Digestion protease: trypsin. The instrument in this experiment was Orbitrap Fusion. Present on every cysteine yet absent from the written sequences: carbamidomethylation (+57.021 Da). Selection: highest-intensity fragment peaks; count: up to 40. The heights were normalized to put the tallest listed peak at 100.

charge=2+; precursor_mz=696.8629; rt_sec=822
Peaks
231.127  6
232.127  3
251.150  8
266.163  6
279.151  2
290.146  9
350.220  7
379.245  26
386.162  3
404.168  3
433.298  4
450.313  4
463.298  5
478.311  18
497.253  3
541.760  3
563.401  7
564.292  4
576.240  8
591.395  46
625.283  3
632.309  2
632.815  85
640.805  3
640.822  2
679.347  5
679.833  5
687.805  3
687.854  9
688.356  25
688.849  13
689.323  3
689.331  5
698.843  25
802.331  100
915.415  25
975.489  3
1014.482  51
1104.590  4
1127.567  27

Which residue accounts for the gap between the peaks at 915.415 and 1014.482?
Subtraction gives 99.067, which matches the residue mass of valine (V) (99.068).

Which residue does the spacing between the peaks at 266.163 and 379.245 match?
With a residue mass of 113.084, leucine or isoleucine (L/I) matches the gap of 113.082.

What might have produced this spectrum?
KHIVLPEGNDDR [0.99]

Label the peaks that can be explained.
251.150 [HI internal] | 266.163 [b(2)] | 290.146 [y(2)] | 350.220 [HIV internal] | 379.245 [b(3)] | 478.311 [b(4)] | 563.401 [a(5)] | 564.292 [y(10)^2] | 576.240 [y(5)] | 591.395 [b(5)] | 632.815 [y(11)^2] | 687.854 [prec-H2O^2] | 688.356 [prec-NH3^2] | 802.331 [y(7)] | 915.415 [y(8)] | 1014.482 [y(9)] | 1127.567 [y(10)]

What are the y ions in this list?
y2, y5, y7, y8, y9, y10 and y11.

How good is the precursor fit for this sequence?
Since the calculated m/z is 696.8651, the error works out to -3.2 ppm.

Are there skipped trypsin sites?
Count: 1. Location: after K1.

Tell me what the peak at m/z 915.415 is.
That peak, m/z 915.415, is y(8): the last 8 residues (LPEGNDDR), charge 1+.